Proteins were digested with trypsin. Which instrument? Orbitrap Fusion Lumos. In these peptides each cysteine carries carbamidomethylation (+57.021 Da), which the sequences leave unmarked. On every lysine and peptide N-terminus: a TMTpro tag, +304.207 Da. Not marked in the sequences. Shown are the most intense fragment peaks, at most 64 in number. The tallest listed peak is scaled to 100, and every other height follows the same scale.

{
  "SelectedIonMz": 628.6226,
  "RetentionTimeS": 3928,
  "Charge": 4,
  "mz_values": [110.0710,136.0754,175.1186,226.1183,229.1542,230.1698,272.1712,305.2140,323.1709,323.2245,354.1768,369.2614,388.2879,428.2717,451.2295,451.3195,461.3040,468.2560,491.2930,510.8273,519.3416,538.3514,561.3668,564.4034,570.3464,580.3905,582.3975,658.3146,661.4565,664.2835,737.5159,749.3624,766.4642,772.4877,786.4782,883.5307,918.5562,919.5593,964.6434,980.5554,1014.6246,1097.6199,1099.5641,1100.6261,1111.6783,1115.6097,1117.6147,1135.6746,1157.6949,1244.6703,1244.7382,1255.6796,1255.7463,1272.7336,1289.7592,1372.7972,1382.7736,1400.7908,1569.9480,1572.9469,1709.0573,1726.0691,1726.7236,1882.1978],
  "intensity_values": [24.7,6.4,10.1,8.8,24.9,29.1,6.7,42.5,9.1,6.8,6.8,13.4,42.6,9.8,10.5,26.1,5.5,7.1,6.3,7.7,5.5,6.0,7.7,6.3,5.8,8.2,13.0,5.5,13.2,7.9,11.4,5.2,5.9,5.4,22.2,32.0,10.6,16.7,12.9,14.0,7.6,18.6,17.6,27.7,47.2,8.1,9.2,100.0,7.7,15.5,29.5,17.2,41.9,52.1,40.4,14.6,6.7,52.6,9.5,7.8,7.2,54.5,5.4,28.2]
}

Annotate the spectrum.
229.1542 = y2 +PL, 661.4565 = y3 +K, 1014.6246 = y6 +PQQ, 1111.6783 = y7 +P, 737.5159 = b1 +K, 369.2614 = b1²⁺, 510.8273 = b3²⁺ +PW, 1135.6746 = b4 +D, 1272.7336 = b5 +H, 1400.7908 = b6 +Q, 772.4877 = y4-NH3, 1382.7736 = b6-H2O, 1244.7382 = a5, 1372.7972 = a6, 323.1709 = internal-QPP, 354.1768 = internal-PQQ, 451.2295 = internal-QPPQ, 664.2835 = internal-PWDHQ, 786.4782 = internal-PQQK, 883.5307 = internal-PPQQK, 110.0710 = imm H, 305.2140 = cleaved tag

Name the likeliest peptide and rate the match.
KPWDHQPPQQKPL (99%)

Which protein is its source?
Prolyl 3-hydroxylase 3 (P3h3, Q8CG70), residues 424 to 436.

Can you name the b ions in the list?
b1, b3, b4, b5 and b6.

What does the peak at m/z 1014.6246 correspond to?
m/z 1014.6246 = y6; the last 6 residues (PQQKPL), charge 1+.

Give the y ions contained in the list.
y2, y3, y6 and y7.